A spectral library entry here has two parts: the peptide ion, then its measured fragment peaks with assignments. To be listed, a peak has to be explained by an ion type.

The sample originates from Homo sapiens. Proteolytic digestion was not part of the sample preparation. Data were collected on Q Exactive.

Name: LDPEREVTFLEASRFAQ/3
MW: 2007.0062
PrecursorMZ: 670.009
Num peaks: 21
120.079 24 immonium F
130.050 7 y1-NH3+
147.076 10 y1+
201.123 16 a2+
215.139 7 int LE-CO
229.119 11 b2+
243.135 4 int LE
298.176 4 a3+
521.279 7 y4+
535.264 5 b9-H2O++
585.301 10 y10++
608.312 23 y5+
679.349 47 y6+
712.364 8 int PEREVT
808.394 80 y7+
881.951 10 y15-NH3++
921.478 19 y8+
940.480 15 b8+
1087.539 28 b9+
1643.843 14 b14+
1779.900 100 y15+
How sure: firm